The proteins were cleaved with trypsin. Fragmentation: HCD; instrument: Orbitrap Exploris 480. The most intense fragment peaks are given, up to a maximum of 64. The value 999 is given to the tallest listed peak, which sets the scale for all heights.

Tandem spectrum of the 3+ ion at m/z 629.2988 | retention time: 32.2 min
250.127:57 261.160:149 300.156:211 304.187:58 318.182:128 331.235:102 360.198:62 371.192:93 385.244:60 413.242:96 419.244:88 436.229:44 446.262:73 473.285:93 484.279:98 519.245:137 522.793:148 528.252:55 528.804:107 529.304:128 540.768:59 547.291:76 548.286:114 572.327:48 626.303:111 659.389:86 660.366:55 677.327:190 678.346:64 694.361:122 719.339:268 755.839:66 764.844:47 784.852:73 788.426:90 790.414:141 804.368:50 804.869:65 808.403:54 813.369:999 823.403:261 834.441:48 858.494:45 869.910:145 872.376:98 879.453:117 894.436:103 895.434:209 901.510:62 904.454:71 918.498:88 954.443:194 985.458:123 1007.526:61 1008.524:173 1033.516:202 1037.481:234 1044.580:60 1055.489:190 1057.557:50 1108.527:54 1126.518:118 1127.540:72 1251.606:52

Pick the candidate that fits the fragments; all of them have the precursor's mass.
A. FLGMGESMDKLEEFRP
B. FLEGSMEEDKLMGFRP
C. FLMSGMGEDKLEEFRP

The peptide is FLGMGESMDKLEEFRP (A). b and y ions matched: 14 for A, 4 for B and 9 for C.

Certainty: secure, 99%
Matched peaks: 261.160 -> b2 | 318.182 -> b3 | 419.244 -> y3 | 519.245 -> int LEEF | 548.286 -> y4 | 626.303 -> y10++ | 677.327 -> y5 | 719.339 -> y12++ | 784.852 -> y13++ | 790.414 -> y6 | 804.368 -> y14-H2O++ | 804.869 -> y14-NH3++ | 813.369 -> y14++ | 869.910 -> y15++ | 918.498 -> y7 | 1033.516 -> y8 | 1251.606 -> y10